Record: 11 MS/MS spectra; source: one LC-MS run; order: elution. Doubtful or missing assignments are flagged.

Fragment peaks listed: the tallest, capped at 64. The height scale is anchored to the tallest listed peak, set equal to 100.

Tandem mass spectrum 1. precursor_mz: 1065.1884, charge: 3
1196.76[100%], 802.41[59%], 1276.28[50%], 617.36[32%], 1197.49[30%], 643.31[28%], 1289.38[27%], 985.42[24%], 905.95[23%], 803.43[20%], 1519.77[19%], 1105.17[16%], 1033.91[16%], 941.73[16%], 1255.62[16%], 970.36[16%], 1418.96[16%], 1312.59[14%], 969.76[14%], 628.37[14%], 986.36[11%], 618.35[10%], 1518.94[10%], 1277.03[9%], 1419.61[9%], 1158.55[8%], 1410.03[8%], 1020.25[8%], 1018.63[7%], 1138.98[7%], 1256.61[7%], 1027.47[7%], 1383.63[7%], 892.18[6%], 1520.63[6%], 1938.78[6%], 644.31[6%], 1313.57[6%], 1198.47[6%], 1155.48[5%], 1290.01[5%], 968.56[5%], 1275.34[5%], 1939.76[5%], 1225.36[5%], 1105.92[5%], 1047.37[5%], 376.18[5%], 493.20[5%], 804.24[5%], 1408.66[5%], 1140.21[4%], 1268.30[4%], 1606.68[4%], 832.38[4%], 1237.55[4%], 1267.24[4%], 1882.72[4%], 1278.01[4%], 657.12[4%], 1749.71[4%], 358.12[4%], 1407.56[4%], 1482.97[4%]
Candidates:
#1 [+229.1629]-GAP[+15.9949]GDRGEP[+15.9949]GP[+15.9949]P[+15.9949]GPAGFAGPP[+15.9949]GADGQP[+15.9949]GAK[+229.1629] [0.35]
#2 [+229.1629]-GAP[+15.9949]GDRGEP[+15.9949]GPP[+15.9949]GP[+15.9949]AGFAGPP[+15.9949]GADGQP[+15.9949]GAK[+229.1629] [0.30]
Annotation (best match):
- b2, 358.12
- y1, 376.18
- b8^2+, 493.20
- y4, 617.36
- y4 M+1, 618.35
- y11^2+, 628.37
- b5, 643.31
- b5 M+1, 644.31
- y6, 802.41
- y6 M+1, 803.43
- b16^2+, 832.38
- b17^2+, 905.95
- b18^2+, 941.73
- b19^2+ or y29^3+, 969.76
- b8, 985.42
- b8 M+1, 986.36
- b20^2+, 1018.63
- y20^2+, 1020.25
- y9-H2O, 1027.47
- y22^2+, 1105.17
- b23^2+, 1138.98
- b10, 1155.48
- y10, 1158.55
- b24^2+, 1196.76
- y11-H2O, 1237.55
- y11, 1255.62
- y11 M+1, 1256.61
- y25-H2O^2+, 1267.24
- y25^2+, 1276.28
- b26^2+, 1289.38
- y12, 1312.59
- y12 M+1, 1313.57
- y13, 1383.63
- y28^2+, 1418.96
- b15, 1606.68
- b19, 1938.78
- b19 M+1, 1939.76

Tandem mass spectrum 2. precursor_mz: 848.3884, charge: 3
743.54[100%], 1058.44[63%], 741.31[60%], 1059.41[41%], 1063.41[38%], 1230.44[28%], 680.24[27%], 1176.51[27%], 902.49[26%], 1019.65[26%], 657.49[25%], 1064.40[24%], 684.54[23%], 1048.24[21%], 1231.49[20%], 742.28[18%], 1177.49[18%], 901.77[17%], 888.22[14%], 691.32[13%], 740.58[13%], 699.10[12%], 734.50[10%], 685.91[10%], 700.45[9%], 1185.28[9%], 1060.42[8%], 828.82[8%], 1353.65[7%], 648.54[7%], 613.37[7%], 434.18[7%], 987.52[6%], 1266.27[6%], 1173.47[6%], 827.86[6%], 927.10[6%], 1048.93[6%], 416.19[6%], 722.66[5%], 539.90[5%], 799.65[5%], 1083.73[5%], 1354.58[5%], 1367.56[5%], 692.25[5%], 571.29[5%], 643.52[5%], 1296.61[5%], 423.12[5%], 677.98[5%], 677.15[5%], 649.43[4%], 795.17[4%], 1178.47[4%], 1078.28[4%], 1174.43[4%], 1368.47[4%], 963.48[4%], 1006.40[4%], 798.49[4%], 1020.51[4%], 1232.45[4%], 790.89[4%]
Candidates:
#1 [+229.1629]-GFP[+15.9949]GSP[+15.9949]GSDIHGDP[+15.9949]GFP[+15.9949]GPP[+15.9949]GER [0.65]
#2 [+229.1629]-GFP[+15.9949]GSP[+15.9949]GSDIHGDP[+15.9949]GFP[+15.9949]GP[+15.9949]PGER [0.05]
Annotation (best match):
- b2-H2O, 416.19
- b2, 434.18
- y5, 571.29
- b11^2+, 657.49
- y13^2+, 684.54
- b12^2+, 685.91
- b5, 691.32
- b5 M+1, 692.25
- b13-H2O^2+, 734.50
- y14^2+, 740.58
- y7, 741.31
- y7 M+1, 742.28
- b13^2+, 743.54
- y15^2+, 798.49
- y8, 888.22
- b16^2+, 901.77
- y10, 1058.44
- y10 M+1, 1059.41
- b9, 1063.41
- b9 M+1, 1064.40
- y11, 1173.47
- y11 M+1, 1174.43
- b10, 1176.51
- b10 M+1, 1177.49
- b22^2+, 1185.28
- y12, 1230.44
- y12 M+1, 1231.49
- y13, 1367.56
- y13 M+1, 1368.47

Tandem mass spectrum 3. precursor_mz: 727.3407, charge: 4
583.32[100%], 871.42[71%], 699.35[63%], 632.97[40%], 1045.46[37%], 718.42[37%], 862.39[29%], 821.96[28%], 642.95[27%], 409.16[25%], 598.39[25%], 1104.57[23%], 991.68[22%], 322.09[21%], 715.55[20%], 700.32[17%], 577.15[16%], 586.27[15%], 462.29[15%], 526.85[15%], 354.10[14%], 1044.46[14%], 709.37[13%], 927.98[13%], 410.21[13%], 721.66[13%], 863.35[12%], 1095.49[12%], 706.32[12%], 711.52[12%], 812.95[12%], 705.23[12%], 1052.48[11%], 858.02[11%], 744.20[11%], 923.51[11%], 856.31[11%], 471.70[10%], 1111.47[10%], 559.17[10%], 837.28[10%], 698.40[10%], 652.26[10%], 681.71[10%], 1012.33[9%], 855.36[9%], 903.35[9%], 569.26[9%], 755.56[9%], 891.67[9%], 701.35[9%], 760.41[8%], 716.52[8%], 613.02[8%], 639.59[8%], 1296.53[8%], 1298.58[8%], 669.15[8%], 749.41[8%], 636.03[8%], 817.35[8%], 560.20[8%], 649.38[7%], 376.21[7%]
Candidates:
#1 [+229.1629]-EQVLPAGQIVN[+0.9840]C[+57.0215]DC[+57.0215]SAAGTQGNAC[+57.0215]R [0.75]
#2 [+229.1629]-EQVLPAGQIVNC[+57.0215]DC[+57.0215]SAAGTQ[+0.9840]GNAC[+57.0215]R [0.05]
Annotation (best match):
- y5-H2O, 559.17
- b3-NH3, 569.26
- y5, 577.15
- b9^2+, 583.32
- b3, 586.27
- b10^2+, 632.97
- b4, 699.35
- b4 M+1, 700.32
- y6, 705.23
- y15^2+, 821.96
- y16^2+, 871.42
- y17^2+, 927.98
- b8, 1052.48
- y21^2+, 1104.57

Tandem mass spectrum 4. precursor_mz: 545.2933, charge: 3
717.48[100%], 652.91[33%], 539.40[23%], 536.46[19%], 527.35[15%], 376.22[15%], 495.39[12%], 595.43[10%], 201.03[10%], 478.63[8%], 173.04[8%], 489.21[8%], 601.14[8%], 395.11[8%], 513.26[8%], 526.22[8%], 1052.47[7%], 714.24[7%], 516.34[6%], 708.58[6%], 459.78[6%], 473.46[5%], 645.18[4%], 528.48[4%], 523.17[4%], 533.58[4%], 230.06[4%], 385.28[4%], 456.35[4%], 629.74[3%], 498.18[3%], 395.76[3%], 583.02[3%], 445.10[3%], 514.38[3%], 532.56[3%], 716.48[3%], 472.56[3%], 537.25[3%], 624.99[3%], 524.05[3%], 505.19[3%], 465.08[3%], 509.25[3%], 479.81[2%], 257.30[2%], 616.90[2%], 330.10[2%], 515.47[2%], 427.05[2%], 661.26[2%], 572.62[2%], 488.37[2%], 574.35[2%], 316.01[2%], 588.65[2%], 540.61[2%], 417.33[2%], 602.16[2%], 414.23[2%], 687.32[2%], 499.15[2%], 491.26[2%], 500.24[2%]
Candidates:
#1 SLEDVTAEYIHK[+229.1629] [0.99]
Chemical formula: C70[13C]4H117N16[15N]O24 | Theoretical neutral mass: 1632.8562 Da | Organism: Homo sapiens | Order taken from the database: S1-L2, V5-T6, A7-E8, Y9-I10
Annotation:
- a2, 173.04
- b2, 201.03
- b3, 330.10
- y1, 376.22
- y4^2+, 395.11
- b4-H2O, 427.05
- b4, 445.10
- y10^3+, 478.63
- y6^2+, 495.39
- y2, 513.26
- y2 M+1, 514.38
- b5-H2O, 526.22
- precursor-H2O^3+, 539.40
- y8^2+, 595.43
- b11^2+, 629.74
- b6, 645.18
- y9^2+, 652.91
- y10^2+, 717.48

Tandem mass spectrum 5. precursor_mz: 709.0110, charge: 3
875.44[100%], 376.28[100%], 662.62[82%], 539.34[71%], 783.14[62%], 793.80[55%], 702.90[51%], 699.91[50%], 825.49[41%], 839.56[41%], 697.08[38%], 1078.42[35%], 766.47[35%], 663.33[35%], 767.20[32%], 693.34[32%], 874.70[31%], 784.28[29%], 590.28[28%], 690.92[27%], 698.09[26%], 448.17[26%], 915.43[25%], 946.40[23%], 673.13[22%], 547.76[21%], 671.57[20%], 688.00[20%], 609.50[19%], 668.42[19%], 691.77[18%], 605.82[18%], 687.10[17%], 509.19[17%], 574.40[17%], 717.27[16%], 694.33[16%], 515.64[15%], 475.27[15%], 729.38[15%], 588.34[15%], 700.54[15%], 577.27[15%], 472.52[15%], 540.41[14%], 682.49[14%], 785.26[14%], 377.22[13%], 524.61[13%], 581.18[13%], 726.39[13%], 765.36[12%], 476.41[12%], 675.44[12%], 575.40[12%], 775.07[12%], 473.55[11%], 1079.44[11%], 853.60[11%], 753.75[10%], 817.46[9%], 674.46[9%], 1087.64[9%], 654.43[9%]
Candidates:
#1 [+229.1629]-N[+0.9840]NEPVMYTYDEYK[+229.1629] [0.60]
#2 [+229.1629]-NN[+0.9840]EPVMYTYDEYK[+229.1629] [0.40]
Organism: Homo sapiens
Annotation (best match):
- y1, 376.28
- y1 M+1, 377.22
- y2, 539.34
- y2 M+1, 540.41
- b3, 588.34
- b8^2+, 590.28
- y7^2+, 605.82
- y3, 668.42
- y8^2+ or b9^2+, 671.57
- precursor-H2O^3+, 702.90
- b10^2+, 729.38
- y4-H2O, 765.36
- y4, 783.14
- b11^2+, 793.80
- b12^2+, 875.44
- b6, 915.43
- y5, 946.40
- b7, 1078.42
- b7 M+1, 1079.44

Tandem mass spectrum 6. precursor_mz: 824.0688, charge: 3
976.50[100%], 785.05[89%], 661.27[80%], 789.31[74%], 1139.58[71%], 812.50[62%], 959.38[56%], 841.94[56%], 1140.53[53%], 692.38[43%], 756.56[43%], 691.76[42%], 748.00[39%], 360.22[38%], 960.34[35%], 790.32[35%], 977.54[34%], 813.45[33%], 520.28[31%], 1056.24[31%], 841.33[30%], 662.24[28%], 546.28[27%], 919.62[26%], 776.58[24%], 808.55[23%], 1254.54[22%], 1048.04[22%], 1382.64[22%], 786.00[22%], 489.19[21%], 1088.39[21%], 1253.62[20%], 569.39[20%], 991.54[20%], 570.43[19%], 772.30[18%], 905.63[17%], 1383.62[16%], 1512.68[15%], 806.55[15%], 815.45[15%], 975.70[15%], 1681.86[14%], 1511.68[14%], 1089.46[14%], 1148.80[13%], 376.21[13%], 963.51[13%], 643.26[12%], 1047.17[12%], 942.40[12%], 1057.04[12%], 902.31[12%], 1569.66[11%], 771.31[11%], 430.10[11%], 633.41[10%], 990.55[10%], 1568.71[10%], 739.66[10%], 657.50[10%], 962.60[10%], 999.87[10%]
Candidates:
#1 [+229.1629]-LLIDEYYNEEGLQN[+0.9840]GEGQR [0.99]
Chemical formula: C104[13C]4H165N26[15N]O39 | Theoretical neutral mass: 2469.1863 Da | Organism: Homo sapiens | Order taken from the database: L1-I3, D4-Y6, G17-Q18
Annotation:
- y3, 360.22
- y4, 489.19
- y5, 546.28
- b3, 569.39
- y6-H2O, 643.26
- y12-H2O^2+, 657.50
- y6, 661.27
- y6 M+1, 662.24
- b9^2+, 691.76
- y13^2+, 748.00
- b10^2+, 756.56
- y7-H2O, 771.31
- y7-NH3, 772.30
- b11^2+, 785.05
- y7, 789.31
- y7 M+1, 790.32
- b12^2+, 841.33
- y8, 902.31
- b13^2+, 905.63
- y9-NH3 or y16-H2O^2+, 942.40
- y9, 959.38
- y9 M+1, 960.34
- b6, 976.50
- b6 M+1, 977.54
- b15^2+, 991.54
- b16-H2O^2+, 1047.17
- b16^2+, 1056.24
- y10, 1088.39
- y10 M+1, 1089.46
- b7, 1139.58
- b7 M+1, 1140.53
- b18^2+, 1148.80
- b8, 1253.62
- b9, 1382.64
- b9 M+1, 1383.62
- b10, 1511.68
- b10 M+1, 1512.68
- b11, 1568.71
- b11 M+1, 1569.66
- b12, 1681.86

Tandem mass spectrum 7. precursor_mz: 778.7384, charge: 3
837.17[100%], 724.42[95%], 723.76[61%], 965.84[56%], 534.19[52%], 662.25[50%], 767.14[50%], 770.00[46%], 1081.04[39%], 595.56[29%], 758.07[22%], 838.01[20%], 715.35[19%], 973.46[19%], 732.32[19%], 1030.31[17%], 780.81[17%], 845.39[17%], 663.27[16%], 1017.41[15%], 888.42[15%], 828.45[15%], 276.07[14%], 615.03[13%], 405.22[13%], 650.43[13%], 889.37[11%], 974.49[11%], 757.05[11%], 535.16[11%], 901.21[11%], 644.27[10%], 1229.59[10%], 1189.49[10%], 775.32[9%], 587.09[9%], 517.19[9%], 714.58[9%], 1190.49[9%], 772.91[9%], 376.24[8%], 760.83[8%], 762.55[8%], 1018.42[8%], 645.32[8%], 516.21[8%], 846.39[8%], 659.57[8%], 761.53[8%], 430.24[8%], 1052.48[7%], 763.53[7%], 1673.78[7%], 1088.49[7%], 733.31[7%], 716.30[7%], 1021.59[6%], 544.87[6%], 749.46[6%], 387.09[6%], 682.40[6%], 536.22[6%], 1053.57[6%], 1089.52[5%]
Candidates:
#1 [+229.1629]-SLSSQLQDTQELLQEETR [0.99]
Chemical formula: C94[13C]4H165N26[15N]O38 | Theoretical neutral mass: 2333.1913 Da | Organism: Homo sapiens | Order taken from the database: S1-L2, S4-Q5
Annotation:
- y2, 276.07
- y3-H2O, 387.09
- y3, 405.22
- b2, 430.24
- y4-H2O, 516.21
- b3, 517.19
- y4, 534.19
- y4 M+1, 535.16
- b8^2+, 544.87
- b9^2+, 595.56
- y5-H2O, 644.27
- b10-H2O^2+, 650.43
- b10^2+, 659.57
- y5, 662.25
- y5 M+1, 663.27
- b5-NH3, 715.35
- b5-NH3 M+1, 716.30
- b11^2+, 723.76
- b5, 732.32
- b5 M+1, 733.31
- precursor-H2O^3+, 772.91
- y6, 775.32
- b12^2+, 780.81
- b13^2+, 837.17
- b6, 845.39
- b6 M+1, 846.39
- y7, 888.42
- b14^2+, 901.21
- b15^2+, 965.84
- b7, 973.46
- b7 M+1, 974.49
- y8, 1017.41
- y8 M+1, 1018.42
- b16^2+, 1030.31
- b17^2+, 1081.04
- b8, 1088.49
- b8 M+1, 1089.52
- b9, 1189.49
- b9 M+1, 1190.49

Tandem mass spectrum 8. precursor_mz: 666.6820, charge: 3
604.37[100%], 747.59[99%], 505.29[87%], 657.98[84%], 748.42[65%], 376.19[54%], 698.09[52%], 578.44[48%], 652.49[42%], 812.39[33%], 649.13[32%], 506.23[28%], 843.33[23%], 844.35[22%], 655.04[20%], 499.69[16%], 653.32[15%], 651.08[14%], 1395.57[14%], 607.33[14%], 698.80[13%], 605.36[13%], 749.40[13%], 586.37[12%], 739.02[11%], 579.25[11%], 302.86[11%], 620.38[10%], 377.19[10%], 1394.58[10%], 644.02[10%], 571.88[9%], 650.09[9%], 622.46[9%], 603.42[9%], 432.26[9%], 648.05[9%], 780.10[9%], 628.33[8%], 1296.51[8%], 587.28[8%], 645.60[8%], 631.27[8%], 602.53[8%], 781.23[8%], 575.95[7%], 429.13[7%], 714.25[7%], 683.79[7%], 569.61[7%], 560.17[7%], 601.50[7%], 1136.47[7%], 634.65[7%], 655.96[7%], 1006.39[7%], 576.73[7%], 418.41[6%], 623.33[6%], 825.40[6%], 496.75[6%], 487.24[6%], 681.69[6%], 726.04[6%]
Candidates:
#1 VSLLDDTVYEC[+57.0215]VVEK[+229.1629] [0.99]
Chemical formula: C85[13C]4H145N18[15N]O30S | Theoretical neutral mass: 1997.0230 Da | Organism: Homo sapiens | Order taken from the database: V1-T7
Annotation:
- y3^2+, 302.86
- y1, 376.19
- y1 M+1, 377.19
- y5^2+, 432.26
- y2-H2O, 487.24
- y6^2+, 496.75
- y2, 505.29
- y2 M+1, 506.23
- y7^2+, 578.44
- y3-H2O, 586.37
- y3, 604.37
- y3 M+1, 605.36
- y8^2+, 628.33
- b11^2+, 648.05
- b12^2+, 698.09
- b13^2+, 747.59
- b8-H2O, 825.40
- b8, 843.33
- b9, 1006.39
- b12, 1394.58

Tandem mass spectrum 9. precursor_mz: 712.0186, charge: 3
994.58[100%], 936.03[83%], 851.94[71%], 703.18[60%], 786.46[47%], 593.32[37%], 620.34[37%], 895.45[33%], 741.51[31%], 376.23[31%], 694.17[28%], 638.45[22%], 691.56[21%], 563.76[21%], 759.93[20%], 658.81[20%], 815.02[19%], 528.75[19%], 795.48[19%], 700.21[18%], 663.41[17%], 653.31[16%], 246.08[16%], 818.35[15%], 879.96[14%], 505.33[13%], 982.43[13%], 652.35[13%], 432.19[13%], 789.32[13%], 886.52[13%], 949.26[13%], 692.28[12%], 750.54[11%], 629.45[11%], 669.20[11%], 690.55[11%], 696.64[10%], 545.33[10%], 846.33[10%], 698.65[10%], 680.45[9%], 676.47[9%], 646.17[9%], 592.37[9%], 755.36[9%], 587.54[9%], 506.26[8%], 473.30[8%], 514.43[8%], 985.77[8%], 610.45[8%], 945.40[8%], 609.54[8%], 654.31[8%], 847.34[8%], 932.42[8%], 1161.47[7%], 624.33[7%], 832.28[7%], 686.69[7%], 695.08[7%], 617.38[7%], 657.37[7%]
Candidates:
#1 [+229.1629]-AQEAC[+57.0215]GPLEMDSALSVVQ [0.90]
Chemical formula: C86[13C]4H149N22[15N]O32S2 | Theoretical neutral mass: 2133.0285 Da | Organism: Homo sapiens | Order taken from the database: A1-A4, P7-E9
Annotation:
- y2, 246.08
- y4, 432.19
- y5, 545.33
- b9^2+, 593.32
- b4, 629.45
- b10^2+, 658.81
- y7, 703.18
- b12^2+, 759.93
- b13-H2O^2+, 786.46
- b5, 789.32
- b13^2+, 795.48
- y8, 818.35
- b6, 846.33
- b14^2+, 851.94
- b15-H2O^2+, 886.52
- b15^2+, 895.45
- y9-NH3, 932.42
- b16-H2O^2+, 936.03
- b16^2+, 945.40
- y9, 949.26
- b17^2+, 994.58

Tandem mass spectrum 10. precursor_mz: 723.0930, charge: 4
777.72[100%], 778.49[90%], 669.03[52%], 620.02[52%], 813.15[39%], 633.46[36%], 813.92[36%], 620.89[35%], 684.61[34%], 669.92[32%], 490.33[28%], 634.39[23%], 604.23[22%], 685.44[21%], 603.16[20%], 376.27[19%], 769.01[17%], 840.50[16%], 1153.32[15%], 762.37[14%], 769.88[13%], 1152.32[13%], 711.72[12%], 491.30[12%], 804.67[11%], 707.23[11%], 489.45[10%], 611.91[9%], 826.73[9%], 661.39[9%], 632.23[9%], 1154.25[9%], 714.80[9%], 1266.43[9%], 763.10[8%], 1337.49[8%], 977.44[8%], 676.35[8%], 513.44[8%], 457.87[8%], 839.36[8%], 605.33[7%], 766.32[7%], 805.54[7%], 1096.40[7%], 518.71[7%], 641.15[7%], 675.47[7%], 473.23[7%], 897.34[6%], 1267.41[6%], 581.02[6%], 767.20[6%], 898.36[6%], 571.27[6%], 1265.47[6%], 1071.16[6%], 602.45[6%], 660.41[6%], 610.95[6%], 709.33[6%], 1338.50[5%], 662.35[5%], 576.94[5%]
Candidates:
#1 SEQEEYEAEGIAWEPVQYFNNK[+229.1629] [0.99]
Chemical formula: C127[13C]4H186N29[15N]O44 | Theoretical neutral mass: 2888.3344 Da | Organism: Homo sapiens | Order taken from the database: S1-E2, Q3-E5, E7-G10, V16-Q17, Y18-F19
Annotation:
- y1, 376.27
- y5^2+, 457.87
- y2-NH3, 473.23
- y2, 490.33
- y2 M+1, 491.30
- y7^2+, 571.27
- b5, 603.16
- y3, 604.23
- y3 M+1, 605.33
- y8^2+, 620.02
- b11^2+, 633.46
- b12^2+, 669.03
- y9^2+, 684.61
- b6, 766.32
- y10^2+, 777.72
- y11^2+, 813.15
- b14^2+, 826.73
- y5-NH3, 897.34
- b10, 1152.32
- b11, 1265.47
- y20^2+, 1337.49

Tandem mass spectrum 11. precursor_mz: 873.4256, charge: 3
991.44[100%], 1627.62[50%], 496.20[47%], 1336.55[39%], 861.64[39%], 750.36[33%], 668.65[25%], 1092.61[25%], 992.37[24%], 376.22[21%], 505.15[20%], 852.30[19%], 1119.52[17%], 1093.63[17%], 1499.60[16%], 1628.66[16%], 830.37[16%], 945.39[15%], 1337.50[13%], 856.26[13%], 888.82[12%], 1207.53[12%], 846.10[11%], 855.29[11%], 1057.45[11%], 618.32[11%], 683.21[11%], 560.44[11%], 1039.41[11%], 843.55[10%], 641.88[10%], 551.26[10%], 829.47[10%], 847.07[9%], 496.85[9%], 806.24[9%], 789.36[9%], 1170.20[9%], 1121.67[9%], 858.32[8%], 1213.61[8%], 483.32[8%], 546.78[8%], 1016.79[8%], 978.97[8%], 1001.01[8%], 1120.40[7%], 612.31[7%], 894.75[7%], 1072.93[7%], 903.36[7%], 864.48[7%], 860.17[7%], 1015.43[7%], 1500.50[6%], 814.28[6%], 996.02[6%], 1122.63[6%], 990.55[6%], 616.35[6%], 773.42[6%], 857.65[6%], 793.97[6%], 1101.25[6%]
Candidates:
#1 [+229.1629]-GPVEAFDFDEYQPEM[+15.9949]LEK[+229.1629] [0.75]
#2 [+229.1629]-GPVEAFDFDEYQP[+15.9949]EMLEK[+229.1629] [0.20]
Organism: Homo sapiens
Annotation (best match):
- y1, 376.22
- b3, 483.32
- y6^2+, 496.20
- y2, 505.15
- b8^2+, 546.78
- y7^2+, 560.44
- b4, 612.31
- y3, 618.32
- y8^2+, 641.88
- b10^2+, 668.65
- b5, 683.21
- b11^2+, 750.36
- b12^2+, 814.28
- b6, 830.37
- y12^2+, 894.75
- b7, 945.39
- y6, 991.44
- y6 M+1, 992.37
- b15^2+, 1001.01
- b16^2+, 1057.45
- b8, 1092.61
- b8 M+1, 1093.63
- y7, 1119.52
- y7 M+1, 1120.40
- b9, 1207.53
- b10, 1336.55
- b10 M+1, 1337.50
- b11, 1499.60
- b11 M+1, 1500.50
- b12, 1627.62
- b12 M+1, 1628.66

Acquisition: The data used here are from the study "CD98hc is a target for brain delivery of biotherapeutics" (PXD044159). Species sampled: Homo sapiens. Brain capillaries lysed in DDM buffer, sonicated, reduced/alkylated, TCA-precipitated, LysC/trypsin digested, TMT 10-plex labelled, pooled, high-pH reversed-phase fractionated into 8 fractions; LC-MS2/MS3 on Orbitrap Fusion. Digestion of the proteins employed trypsin. The instrument was Orbitrap Fusion, and the fragmentation method was CID. Fragment m/z values are accurate only to about 0.5.